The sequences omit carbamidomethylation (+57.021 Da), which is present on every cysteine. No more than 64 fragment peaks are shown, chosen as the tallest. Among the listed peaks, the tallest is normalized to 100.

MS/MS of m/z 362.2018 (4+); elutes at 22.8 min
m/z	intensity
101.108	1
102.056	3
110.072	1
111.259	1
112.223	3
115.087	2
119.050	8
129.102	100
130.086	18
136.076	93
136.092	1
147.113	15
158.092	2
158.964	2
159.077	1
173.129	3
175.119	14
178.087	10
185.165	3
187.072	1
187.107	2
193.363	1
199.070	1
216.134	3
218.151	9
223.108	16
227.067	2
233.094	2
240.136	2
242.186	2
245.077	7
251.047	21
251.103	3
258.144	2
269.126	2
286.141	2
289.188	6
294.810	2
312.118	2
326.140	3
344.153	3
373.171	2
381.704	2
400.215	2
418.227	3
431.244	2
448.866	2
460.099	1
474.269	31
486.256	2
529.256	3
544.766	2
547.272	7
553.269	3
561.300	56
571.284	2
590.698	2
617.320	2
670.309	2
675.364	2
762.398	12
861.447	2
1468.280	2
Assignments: y1 147.113 | y2 218.151 | y3 289.188 | y4 418.227 | y5 547.272 | y6 675.364 | y7 762.398 | y7^2 381.704 | y8^2 431.244 | y10^2 553.269 | y11^2 617.320 | y1-H2O 129.102 | y1-NH3 130.086 | y4-H2O 400.215 | y5-H2O 529.256 | y10-NH3^2 544.766 | a2 185.165 | K immonium 101.108 | E immonium 102.056
Call: VLKEDVSKEEAAK (99%)
Modified residues: none | Theoretical neutral mass: 1444.7773 Da | From protein: Large ribosomal subunit protein bL12 (rplL, S5ZY58) | Observed mass: 1444.778 Da | Stretches of unproven order: V1-L2, E4-D5

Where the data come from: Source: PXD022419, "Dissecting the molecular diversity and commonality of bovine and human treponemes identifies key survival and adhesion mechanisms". Sample details: organism: Treponema pedis; material: cell pellet. Protein cleavage by trypsin. Data acquired on Q Exactive.